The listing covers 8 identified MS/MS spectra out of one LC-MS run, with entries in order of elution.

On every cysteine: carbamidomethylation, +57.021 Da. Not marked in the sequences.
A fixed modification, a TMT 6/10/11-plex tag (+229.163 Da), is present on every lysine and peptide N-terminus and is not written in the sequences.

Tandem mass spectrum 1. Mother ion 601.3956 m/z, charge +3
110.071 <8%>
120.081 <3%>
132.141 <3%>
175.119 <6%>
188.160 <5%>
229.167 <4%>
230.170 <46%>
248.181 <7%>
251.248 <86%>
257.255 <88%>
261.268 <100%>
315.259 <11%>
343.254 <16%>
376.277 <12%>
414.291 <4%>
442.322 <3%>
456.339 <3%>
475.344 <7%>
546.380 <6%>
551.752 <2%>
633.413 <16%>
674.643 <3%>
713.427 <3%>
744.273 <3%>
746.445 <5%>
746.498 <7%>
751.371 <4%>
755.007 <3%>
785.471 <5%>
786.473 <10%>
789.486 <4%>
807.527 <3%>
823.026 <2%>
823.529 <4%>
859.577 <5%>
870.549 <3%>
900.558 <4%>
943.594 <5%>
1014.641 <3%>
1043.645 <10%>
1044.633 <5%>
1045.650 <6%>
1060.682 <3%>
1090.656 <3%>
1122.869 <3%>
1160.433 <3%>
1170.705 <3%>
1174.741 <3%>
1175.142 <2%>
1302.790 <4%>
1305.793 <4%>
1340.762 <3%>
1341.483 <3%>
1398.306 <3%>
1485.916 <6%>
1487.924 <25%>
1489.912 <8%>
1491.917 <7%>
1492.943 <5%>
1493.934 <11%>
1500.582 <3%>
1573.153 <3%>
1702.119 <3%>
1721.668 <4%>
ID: LAGKDILSAVK
Certainty: 90%
Monoisotopic mass: 1801.1646 Da | Precursor mass error: +0.2 ppm | Protein match: Annexin (MGAL_10B036315, A0A8B6HKX6) | Protein positions: 131-141 | Precursor neutral mass: 1801.165 Da | Order not fixed by the main ion series: G3-D5
What each peak is:
110.071 <8%> = ?
120.081 <3%> = ?
132.141 <3%> = ?
175.119 <6%> = ?
188.160 <5%> = ?
229.167 <4%> = ?
230.170 <46%> = intact tag
248.181 <7%> = ?
251.248 <86%> = ?
257.255 <88%> = ?
261.268 <100%> = ?
315.259 <11%> = a1
343.254 <16%> = b1
376.277 <12%> = y1
414.291 <4%> = b2
442.322 <3%> = ?
456.339 <3%> = ?
475.344 <7%> = y2
546.380 <6%> = y3
551.752 <2%> = ?
633.413 <16%> = y4
674.643 <3%> = ?
713.427 <3%> = ?
744.273 <3%> = ?
746.445 <5%> = ?
746.498 <7%> = y5
751.371 <4%> = ?
755.007 <3%> = ?
785.471 <5%> = ?
786.473 <10%> = ?
789.486 <4%> = ?
807.527 <3%> = ?
823.026 <2%> = ?
823.529 <4%> = ?
859.577 <5%> = y6
870.549 <3%> = ?
900.558 <4%> = ?
943.594 <5%> = b5
1014.641 <3%> = ?
1043.645 <10%> = ?
1044.633 <5%> = ?
1045.650 <6%> = ?
1060.682 <3%> = ?
1090.656 <3%> = ?
1122.869 <3%> = ?
1160.433 <3%> = ?
1170.705 <3%> = ?
1174.741 <3%> = ?
1175.142 <2%> = ?
1302.790 <4%> = ?
1305.793 <4%> = ?
1340.762 <3%> = ?
1341.483 <3%> = ?
1398.306 <3%> = ?
1485.916 <6%> = ?
1487.924 <25%> = ?
1489.912 <8%> = ?
1491.917 <7%> = ?
1492.943 <5%> = ?
1493.934 <11%> = ?
1500.582 <3%> = ?
1573.153 <3%> = ?
1702.119 <3%> = ?
1721.668 <4%> = ?

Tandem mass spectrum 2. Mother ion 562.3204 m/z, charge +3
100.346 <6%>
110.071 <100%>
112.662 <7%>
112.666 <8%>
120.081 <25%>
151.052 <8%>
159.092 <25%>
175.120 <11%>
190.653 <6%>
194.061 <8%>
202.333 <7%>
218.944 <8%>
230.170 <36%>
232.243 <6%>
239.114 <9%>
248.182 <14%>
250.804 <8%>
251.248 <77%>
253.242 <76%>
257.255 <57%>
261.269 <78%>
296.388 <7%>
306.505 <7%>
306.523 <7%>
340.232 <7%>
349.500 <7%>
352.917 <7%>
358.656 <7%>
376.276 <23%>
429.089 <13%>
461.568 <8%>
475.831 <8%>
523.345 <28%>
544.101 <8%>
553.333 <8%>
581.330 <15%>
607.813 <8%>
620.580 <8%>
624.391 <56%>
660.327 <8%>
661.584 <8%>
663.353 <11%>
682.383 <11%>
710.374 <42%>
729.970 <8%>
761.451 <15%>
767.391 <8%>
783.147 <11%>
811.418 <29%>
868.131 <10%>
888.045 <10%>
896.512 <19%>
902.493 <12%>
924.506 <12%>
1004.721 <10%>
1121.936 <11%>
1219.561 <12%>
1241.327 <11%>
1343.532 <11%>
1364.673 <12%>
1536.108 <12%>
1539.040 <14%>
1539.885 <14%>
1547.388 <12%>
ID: FGFETLHTFK
Certainty: 99%
Monoisotopic mass: 1683.9390 Da | Precursor mass error: +0.2 ppm | Protein match: aralkylamine N-acetyltransferase (MGAL_10B090245, A0A8B6CE05) | Protein positions: 195-204 | Precursor neutral mass: 1683.939 Da | Order not fixed by the main ion series: F1-F3
What each peak is:
100.346 <6%> = ?
110.071 <100%> = immonium H
112.662 <7%> = ?
112.666 <8%> = ?
120.081 <25%> = immonium F
151.052 <8%> = ?
159.092 <25%> = ?
175.120 <11%> = ?
190.653 <6%> = ?
194.061 <8%> = ?
202.333 <7%> = ?
218.944 <8%> = ?
230.170 <36%> = intact tag
232.243 <6%> = ?
239.114 <9%> = ?
248.182 <14%> = ?
250.804 <8%> = ?
251.248 <77%> = ?
253.242 <76%> = ?
257.255 <57%> = ?
261.269 <78%> = ?
296.388 <7%> = ?
306.505 <7%> = ?
306.523 <7%> = ?
340.232 <7%> = ?
349.500 <7%> = ?
352.917 <7%> = ?
358.656 <7%> = ?
376.276 <23%> = y1
429.089 <13%> = ?
461.568 <8%> = ?
475.831 <8%> = ?
523.345 <28%> = y2
544.101 <8%> = ?
553.333 <8%> = a3
581.330 <15%> = b3
607.813 <8%> = ?
620.580 <8%> = ?
624.391 <56%> = y3
660.327 <8%> = ?
661.584 <8%> = ?
663.353 <11%> = ?
682.383 <11%> = ?
710.374 <42%> = b4
729.970 <8%> = ?
761.451 <15%> = y4
767.391 <8%> = ?
783.147 <11%> = ?
811.418 <29%> = b5
868.131 <10%> = ?
888.045 <10%> = ?
896.512 <19%> = a6
902.493 <12%> = ?
924.506 <12%> = b6
1004.721 <10%> = ?
1121.936 <11%> = ?
1219.561 <12%> = ?
1241.327 <11%> = ?
1343.532 <11%> = ?
1364.673 <12%> = ?
1536.108 <12%> = ?
1539.040 <14%> = ?
1539.885 <14%> = ?
1547.388 <12%> = ?

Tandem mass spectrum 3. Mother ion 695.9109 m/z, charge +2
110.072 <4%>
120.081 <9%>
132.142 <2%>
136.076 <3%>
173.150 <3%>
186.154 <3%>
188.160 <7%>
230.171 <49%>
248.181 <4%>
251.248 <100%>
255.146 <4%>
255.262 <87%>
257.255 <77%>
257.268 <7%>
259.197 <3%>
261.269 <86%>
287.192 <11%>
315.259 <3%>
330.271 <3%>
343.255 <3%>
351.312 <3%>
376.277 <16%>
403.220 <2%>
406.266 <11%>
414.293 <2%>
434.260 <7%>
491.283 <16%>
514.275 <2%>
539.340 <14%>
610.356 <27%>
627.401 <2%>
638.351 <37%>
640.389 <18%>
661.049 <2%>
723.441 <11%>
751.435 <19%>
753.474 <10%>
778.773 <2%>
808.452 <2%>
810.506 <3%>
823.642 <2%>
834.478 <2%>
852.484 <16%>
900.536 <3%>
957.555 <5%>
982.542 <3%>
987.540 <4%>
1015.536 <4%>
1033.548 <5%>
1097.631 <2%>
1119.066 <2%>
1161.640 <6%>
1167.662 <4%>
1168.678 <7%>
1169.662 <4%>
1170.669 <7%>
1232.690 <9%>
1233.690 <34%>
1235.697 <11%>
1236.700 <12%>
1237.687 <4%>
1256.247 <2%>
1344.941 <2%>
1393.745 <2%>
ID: GFGFITYK
Certainty: 99%
Monoisotopic mass: 1389.8062 Da | Precursor mass error: +0.7 ppm | Protein match: Heterogeneous nuclear ribonucleoprotein A1/A3 (MGAL_10B015944, A0A8B6D225) | Protein positions: 80-87 | Precursor neutral mass: 1389.807 Da | Order not fixed by the main ion series: none
What each peak is:
110.072 <4%> = ?
120.081 <9%> = immonium F
132.142 <2%> = ?
136.076 <3%> = immonium Y
173.150 <3%> = ?
186.154 <3%> = ?
188.160 <7%> = ?
230.171 <49%> = intact tag
248.181 <4%> = ?
251.248 <100%> = ?
255.146 <4%> = ?
255.262 <87%> = ?
257.255 <77%> = ?
257.268 <7%> = ?
259.197 <3%> = a1
261.269 <86%> = ?
287.192 <11%> = b1
315.259 <3%> = ?
330.271 <3%> = ?
343.255 <3%> = ?
351.312 <3%> = ?
376.277 <16%> = y1
403.220 <2%> = ?
406.266 <11%> = a2
414.293 <2%> = ?
434.260 <7%> = b2
491.283 <16%> = b3
514.275 <2%> = ?
539.340 <14%> = y2
610.356 <27%> = a4
627.401 <2%> = ?
638.351 <37%> = b4
640.389 <18%> = y3
661.049 <2%> = ?
723.441 <11%> = a5
751.435 <19%> = b5
753.474 <10%> = y4
778.773 <2%> = ?
808.452 <2%> = ?
810.506 <3%> = ?
823.642 <2%> = ?
834.478 <2%> = b6-H2O
852.484 <16%> = b6
900.536 <3%> = y5
957.555 <5%> = y6
982.542 <3%> = ?
987.540 <4%> = ?
1015.536 <4%> = ?
1033.548 <5%> = ?
1097.631 <2%> = ?
1119.066 <2%> = ?
1161.640 <6%> = ?
1167.662 <4%> = ?
1168.678 <7%> = ?
1169.662 <4%> = ?
1170.669 <7%> = ?
1232.690 <9%> = ?
1233.690 <34%> = ?
1235.697 <11%> = ?
1236.700 <12%> = ?
1237.687 <4%> = ?
1256.247 <2%> = ?
1344.941 <2%> = ?
1393.745 <2%> = ?

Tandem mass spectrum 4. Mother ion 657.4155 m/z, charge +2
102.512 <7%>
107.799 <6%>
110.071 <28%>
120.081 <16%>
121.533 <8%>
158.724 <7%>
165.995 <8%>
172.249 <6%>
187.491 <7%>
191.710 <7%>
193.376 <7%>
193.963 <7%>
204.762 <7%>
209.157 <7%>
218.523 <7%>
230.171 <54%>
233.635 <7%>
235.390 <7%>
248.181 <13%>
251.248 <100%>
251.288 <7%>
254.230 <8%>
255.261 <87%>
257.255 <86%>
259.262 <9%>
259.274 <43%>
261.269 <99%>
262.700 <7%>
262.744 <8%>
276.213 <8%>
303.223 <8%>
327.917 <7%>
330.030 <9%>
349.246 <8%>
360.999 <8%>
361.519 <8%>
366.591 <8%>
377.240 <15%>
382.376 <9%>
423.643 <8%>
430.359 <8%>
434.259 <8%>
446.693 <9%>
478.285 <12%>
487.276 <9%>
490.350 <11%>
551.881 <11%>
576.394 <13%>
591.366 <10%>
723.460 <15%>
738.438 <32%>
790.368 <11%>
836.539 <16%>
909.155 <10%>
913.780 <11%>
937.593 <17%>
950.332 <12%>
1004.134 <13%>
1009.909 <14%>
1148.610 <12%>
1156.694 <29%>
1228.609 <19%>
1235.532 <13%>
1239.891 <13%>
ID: FTIFVTK
Certainty: 90%
Monoisotopic mass: 1312.8161 Da | Precursor mass error: +0.3 ppm | Protein match: Uncharacterized protein (MGAL_10B027029, A0A8B6EI81) | Protein positions: 194-200 | Precursor neutral mass: 1312.816 Da | Order not fixed by the main ion series: V5-K7
What each peak is:
102.512 <7%> = ?
107.799 <6%> = ?
110.071 <28%> = ?
120.081 <16%> = immonium F
121.533 <8%> = ?
158.724 <7%> = ?
165.995 <8%> = ?
172.249 <6%> = ?
187.491 <7%> = ?
191.710 <7%> = ?
193.376 <7%> = ?
193.963 <7%> = ?
204.762 <7%> = ?
209.157 <7%> = ?
218.523 <7%> = ?
230.171 <54%> = intact tag
233.635 <7%> = ?
235.390 <7%> = ?
248.181 <13%> = ?
251.248 <100%> = ?
251.288 <7%> = ?
254.230 <8%> = ?
255.261 <87%> = ?
257.255 <86%> = ?
259.262 <9%> = ?
259.274 <43%> = ?
261.269 <99%> = ?
262.700 <7%> = ?
262.744 <8%> = ?
276.213 <8%> = ?
303.223 <8%> = ?
327.917 <7%> = ?
330.030 <9%> = ?
349.246 <8%> = a1
360.999 <8%> = ?
361.519 <8%> = ?
366.591 <8%> = ?
377.240 <15%> = b1
382.376 <9%> = ?
423.643 <8%> = ?
430.359 <8%> = ?
434.259 <8%> = ?
446.693 <9%> = ?
478.285 <12%> = b2
487.276 <9%> = ?
490.350 <11%> = ?
551.881 <11%> = ?
576.394 <13%> = y3
591.366 <10%> = b3
723.460 <15%> = y4
738.438 <32%> = b4
790.368 <11%> = ?
836.539 <16%> = y5
909.155 <10%> = ?
913.780 <11%> = ?
937.593 <17%> = y6
950.332 <12%> = ?
1004.134 <13%> = ?
1009.909 <14%> = ?
1148.610 <12%> = ?
1156.694 <29%> = ?
1228.609 <19%> = ?
1235.532 <13%> = ?
1239.891 <13%> = ?

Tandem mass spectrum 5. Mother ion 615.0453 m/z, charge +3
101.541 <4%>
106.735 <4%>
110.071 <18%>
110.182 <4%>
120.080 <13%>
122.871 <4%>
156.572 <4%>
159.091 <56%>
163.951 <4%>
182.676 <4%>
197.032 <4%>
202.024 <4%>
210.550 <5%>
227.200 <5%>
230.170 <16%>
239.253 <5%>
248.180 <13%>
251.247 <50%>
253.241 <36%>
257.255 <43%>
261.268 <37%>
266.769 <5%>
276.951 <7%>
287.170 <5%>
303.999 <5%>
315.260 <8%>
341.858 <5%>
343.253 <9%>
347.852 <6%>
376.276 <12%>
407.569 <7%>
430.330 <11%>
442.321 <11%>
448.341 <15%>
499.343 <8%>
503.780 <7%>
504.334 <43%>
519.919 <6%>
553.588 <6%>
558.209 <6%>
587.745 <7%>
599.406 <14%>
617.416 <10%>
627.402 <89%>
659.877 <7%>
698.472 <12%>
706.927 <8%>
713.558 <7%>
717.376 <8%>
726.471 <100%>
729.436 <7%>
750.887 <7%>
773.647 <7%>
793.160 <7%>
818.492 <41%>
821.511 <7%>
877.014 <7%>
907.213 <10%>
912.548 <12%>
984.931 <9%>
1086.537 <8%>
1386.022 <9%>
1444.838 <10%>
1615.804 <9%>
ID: LVGQVWLGGSIQK
Certainty: 99%
Monoisotopic mass: 1842.1133 Da | Precursor mass error: +0.4 ppm | Protein match: Selenium-binding protein 1 (MGAL_10B044391, A0A8B6CLA2) | Protein positions: 357-369 | Precursor neutral mass: 1842.114 Da | Order not fixed by the main ion series: G8-S10
What each peak is:
101.541 <4%> = ?
106.735 <4%> = ?
110.071 <18%> = ?
110.182 <4%> = ?
120.080 <13%> = ?
122.871 <4%> = ?
156.572 <4%> = ?
159.091 <56%> = immonium W
163.951 <4%> = ?
182.676 <4%> = ?
197.032 <4%> = ?
202.024 <4%> = ?
210.550 <5%> = ?
227.200 <5%> = ?
230.170 <16%> = intact tag
239.253 <5%> = ?
248.180 <13%> = ?
251.247 <50%> = ?
253.241 <36%> = ?
257.255 <43%> = ?
261.268 <37%> = ?
266.769 <5%> = ?
276.951 <7%> = ?
287.170 <5%> = ?
303.999 <5%> = ?
315.260 <8%> = a1
341.858 <5%> = ?
343.253 <9%> = b1
347.852 <6%> = ?
376.276 <12%> = y1
407.569 <7%> = ?
430.330 <11%> = ?
442.321 <11%> = b2
448.341 <15%> = ?
499.343 <8%> = b3
503.780 <7%> = ?
504.334 <43%> = y2
519.919 <6%> = ?
553.588 <6%> = ?
558.209 <6%> = ?
587.745 <7%> = ?
599.406 <14%> = y3-H2O
617.416 <10%> = y3
627.402 <89%> = b4
659.877 <7%> = ?
698.472 <12%> = a5
706.927 <8%> = ?
713.558 <7%> = ?
717.376 <8%> = ?
726.471 <100%> = b5
729.436 <7%> = ?
750.887 <7%> = ?
773.647 <7%> = ?
793.160 <7%> = ?
818.492 <41%> = y6
821.511 <7%> = ?
877.014 <7%> = ?
907.213 <10%> = ?
912.548 <12%> = b6
984.931 <9%> = ?
1086.537 <8%> = ?
1386.022 <9%> = ?
1444.838 <10%> = ?
1615.804 <9%> = ?

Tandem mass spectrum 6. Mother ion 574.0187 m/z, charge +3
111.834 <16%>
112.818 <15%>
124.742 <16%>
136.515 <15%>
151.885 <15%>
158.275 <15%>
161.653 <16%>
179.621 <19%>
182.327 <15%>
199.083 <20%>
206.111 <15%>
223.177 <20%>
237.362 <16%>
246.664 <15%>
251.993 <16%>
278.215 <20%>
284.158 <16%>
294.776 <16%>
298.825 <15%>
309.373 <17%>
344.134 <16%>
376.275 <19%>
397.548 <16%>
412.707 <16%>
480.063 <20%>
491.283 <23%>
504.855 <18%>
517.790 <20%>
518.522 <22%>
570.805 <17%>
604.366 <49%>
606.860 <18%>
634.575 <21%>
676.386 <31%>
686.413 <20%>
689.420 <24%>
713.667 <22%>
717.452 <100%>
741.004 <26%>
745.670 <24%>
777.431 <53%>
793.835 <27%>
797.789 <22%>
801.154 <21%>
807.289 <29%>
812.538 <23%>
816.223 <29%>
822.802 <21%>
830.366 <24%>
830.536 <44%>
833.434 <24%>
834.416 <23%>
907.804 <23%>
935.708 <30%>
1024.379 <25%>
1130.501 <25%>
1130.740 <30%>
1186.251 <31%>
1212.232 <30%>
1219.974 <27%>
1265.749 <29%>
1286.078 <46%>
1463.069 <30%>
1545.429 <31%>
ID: NFILLITGQDK
Certainty: 99%
Monoisotopic mass: 1719.0337 Da | Precursor mass error: +0.4 ppm | Precursor neutral mass: 1719.034 Da | Order not fixed by the main ion series: N1-F2, G8-D10
What each peak is:
111.834 <16%> = ?
112.818 <15%> = ?
124.742 <16%> = ?
136.515 <15%> = ?
151.885 <15%> = ?
158.275 <15%> = ?
161.653 <16%> = ?
179.621 <19%> = ?
182.327 <15%> = ?
199.083 <20%> = ?
206.111 <15%> = ?
223.177 <20%> = ?
237.362 <16%> = ?
246.664 <15%> = ?
251.993 <16%> = ?
278.215 <20%> = ?
284.158 <16%> = ?
294.776 <16%> = ?
298.825 <15%> = ?
309.373 <17%> = ?
344.134 <16%> = ?
376.275 <19%> = y1
397.548 <16%> = ?
412.707 <16%> = ?
480.063 <20%> = ?
491.283 <23%> = b2
504.855 <18%> = ?
517.790 <20%> = ?
518.522 <22%> = ?
570.805 <17%> = ?
604.366 <49%> = b3
606.860 <18%> = ?
634.575 <21%> = ?
676.386 <31%> = y4
686.413 <20%> = ?
689.420 <24%> = ?
713.667 <22%> = ?
717.452 <100%> = b4
741.004 <26%> = ?
745.670 <24%> = ?
777.431 <53%> = y5
793.835 <27%> = ?
797.789 <22%> = ?
801.154 <21%> = ?
807.289 <29%> = ?
812.538 <23%> = ?
816.223 <29%> = ?
822.802 <21%> = ?
830.366 <24%> = ?
830.536 <44%> = b5
833.434 <24%> = ?
834.416 <23%> = ?
907.804 <23%> = ?
935.708 <30%> = ?
1024.379 <25%> = ?
1130.501 <25%> = ?
1130.740 <30%> = ?
1186.251 <31%> = ?
1212.232 <30%> = ?
1219.974 <27%> = ?
1265.749 <29%> = ?
1286.078 <46%> = ?
1463.069 <30%> = ?
1545.429 <31%> = ?

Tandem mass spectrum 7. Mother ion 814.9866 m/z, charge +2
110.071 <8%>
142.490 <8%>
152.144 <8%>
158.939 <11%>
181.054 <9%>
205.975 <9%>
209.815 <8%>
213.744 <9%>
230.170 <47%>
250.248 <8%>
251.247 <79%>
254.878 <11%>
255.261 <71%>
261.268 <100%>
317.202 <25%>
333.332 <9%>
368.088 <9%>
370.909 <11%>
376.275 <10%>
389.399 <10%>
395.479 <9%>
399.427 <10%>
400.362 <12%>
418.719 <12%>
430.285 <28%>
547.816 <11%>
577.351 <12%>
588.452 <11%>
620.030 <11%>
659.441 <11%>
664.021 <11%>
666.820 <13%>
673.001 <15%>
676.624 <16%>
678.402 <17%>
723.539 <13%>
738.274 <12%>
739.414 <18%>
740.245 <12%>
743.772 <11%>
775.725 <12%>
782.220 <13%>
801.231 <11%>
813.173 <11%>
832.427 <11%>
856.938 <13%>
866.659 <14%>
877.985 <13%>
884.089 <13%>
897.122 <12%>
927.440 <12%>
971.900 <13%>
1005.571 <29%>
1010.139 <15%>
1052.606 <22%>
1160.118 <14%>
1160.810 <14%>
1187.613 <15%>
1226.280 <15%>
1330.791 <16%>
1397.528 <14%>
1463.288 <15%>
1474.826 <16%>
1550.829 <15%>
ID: SLFTVLDTFK
Certainty: 90%
Monoisotopic mass: 1627.9591 Da | Precursor mass error: -0.3 ppm | Protein match: MICOS complex subunit (MGAL_10B004737, A0A8B6DVZ6) | Protein positions: 54-63 | Precursor neutral mass: 1627.959 Da | Order not fixed by the main ion series: V5-L6, T8-F9
What each peak is:
110.071 <8%> = ?
142.490 <8%> = ?
152.144 <8%> = ?
158.939 <11%> = ?
181.054 <9%> = ?
205.975 <9%> = ?
209.815 <8%> = ?
213.744 <9%> = ?
230.170 <47%> = intact tag
250.248 <8%> = ?
251.247 <79%> = ?
254.878 <11%> = ?
255.261 <71%> = ?
261.268 <100%> = ?
317.202 <25%> = b1
333.332 <9%> = ?
368.088 <9%> = ?
370.909 <11%> = ?
376.275 <10%> = y1
389.399 <10%> = ?
395.479 <9%> = ?
399.427 <10%> = ?
400.362 <12%> = ?
418.719 <12%> = ?
430.285 <28%> = b2
547.816 <11%> = ?
577.351 <12%> = b3
588.452 <11%> = ?
620.030 <11%> = ?
659.441 <11%> = ?
664.021 <11%> = ?
666.820 <13%> = ?
673.001 <15%> = ?
676.624 <16%> = ?
678.402 <17%> = b4
723.539 <13%> = ?
738.274 <12%> = ?
739.414 <18%> = y4
740.245 <12%> = ?
743.772 <11%> = ?
775.725 <12%> = ?
782.220 <13%> = ?
801.231 <11%> = ?
813.173 <11%> = ?
832.427 <11%> = ?
856.938 <13%> = ?
866.659 <14%> = ?
877.985 <13%> = ?
884.089 <13%> = ?
897.122 <12%> = ?
927.440 <12%> = ?
971.900 <13%> = ?
1005.571 <29%> = b7
1010.139 <15%> = ?
1052.606 <22%> = y7
1160.118 <14%> = ?
1160.810 <14%> = ?
1187.613 <15%> = ?
1226.280 <15%> = ?
1330.791 <16%> = ?
1397.528 <14%> = ?
1463.288 <15%> = ?
1474.826 <16%> = ?
1550.829 <15%> = ?

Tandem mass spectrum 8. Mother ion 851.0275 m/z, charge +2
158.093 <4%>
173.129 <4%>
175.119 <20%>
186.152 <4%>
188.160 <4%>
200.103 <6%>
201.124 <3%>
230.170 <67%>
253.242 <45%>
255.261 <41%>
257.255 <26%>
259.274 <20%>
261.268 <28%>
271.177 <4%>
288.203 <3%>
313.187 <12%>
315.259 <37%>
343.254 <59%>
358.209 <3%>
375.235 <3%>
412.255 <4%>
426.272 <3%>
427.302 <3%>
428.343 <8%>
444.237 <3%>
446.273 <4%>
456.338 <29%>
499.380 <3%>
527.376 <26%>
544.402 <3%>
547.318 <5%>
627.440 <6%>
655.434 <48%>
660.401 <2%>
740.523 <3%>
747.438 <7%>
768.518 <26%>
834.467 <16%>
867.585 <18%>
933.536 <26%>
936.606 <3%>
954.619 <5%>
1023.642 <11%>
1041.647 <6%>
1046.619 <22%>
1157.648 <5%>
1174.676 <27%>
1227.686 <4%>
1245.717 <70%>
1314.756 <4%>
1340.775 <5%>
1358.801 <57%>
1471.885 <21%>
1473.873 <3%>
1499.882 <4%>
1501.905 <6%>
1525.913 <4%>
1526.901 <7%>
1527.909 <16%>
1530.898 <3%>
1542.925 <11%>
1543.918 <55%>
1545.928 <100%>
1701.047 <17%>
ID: LIAQIVSSITASLR
Certainty: 99%
Monoisotopic mass: 1700.0399 Da | Precursor mass error: +0.3 ppm | Precursor neutral mass: 1700.040 Da | Order not fixed by the main ion series: none
What each peak is:
158.093 <4%> = y1-NH3
173.129 <4%> = int SI-CO
175.119 <20%> = y1
186.152 <4%> = ?
188.160 <4%> = ?
200.103 <6%> = int AQ
201.124 <3%> = int SI
230.170 <67%> = intact tag
253.242 <45%> = ?
255.261 <41%> = ?
257.255 <26%> = ?
259.274 <20%> = ?
261.268 <28%> = ?
271.177 <4%> = y2-NH3
288.203 <3%> = y2
313.187 <12%> = int IAQ
315.259 <37%> = a1
343.254 <59%> = b1
358.209 <3%> = y3-NH3
375.235 <3%> = y3
412.255 <4%> = int AQIV
426.272 <3%> = int IAQI
427.302 <3%> = ?
428.343 <8%> = a2
444.237 <3%> = ?
446.273 <4%> = y4
456.338 <29%> = b2
499.380 <3%> = a3
527.376 <26%> = b3
544.402 <3%> = ?
547.318 <5%> = y5
627.440 <6%> = a4
655.434 <48%> = b4
660.401 <2%> = y6
740.523 <3%> = a5
747.438 <7%> = y7
768.518 <26%> = b5
834.467 <16%> = y8
867.585 <18%> = b6
933.536 <26%> = y9
936.606 <3%> = b7-H2O
954.619 <5%> = b7
1023.642 <11%> = b8-H2O
1041.647 <6%> = b8
1046.619 <22%> = y10
1157.648 <5%> = y11-NH3
1174.676 <27%> = y11
1227.686 <4%> = ?
1245.717 <70%> = y12
1314.756 <4%> = ?
1340.775 <5%> = ?
1358.801 <57%> = y13
1471.885 <21%> = ?
1473.873 <3%> = ?
1499.882 <4%> = ?
1501.905 <6%> = ?
1525.913 <4%> = ?
1526.901 <7%> = ?
1527.909 <16%> = ?
1530.898 <3%> = ?
1542.925 <11%> = ?
1543.918 <55%> = ?
1545.928 <100%> = ?
1701.047 <17%> = prec

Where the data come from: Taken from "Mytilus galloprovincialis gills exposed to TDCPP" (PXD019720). Species of origin: Mytilus galloprovincialis. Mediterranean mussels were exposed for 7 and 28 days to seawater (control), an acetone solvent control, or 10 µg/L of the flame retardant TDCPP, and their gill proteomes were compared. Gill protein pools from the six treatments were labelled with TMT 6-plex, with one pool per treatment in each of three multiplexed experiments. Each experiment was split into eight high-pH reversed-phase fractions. Recorded for this sample: run type: fraction series; material: gills; mixed conditions: control, solvent control (acetone) and TDCPP 10 µg/L at 7 and 28 days; extract: high pH reversed-phase peptide fraction; fraction: fraction 8. Digested with trypsin. Which instrument? LTQ Orbitrap Elite.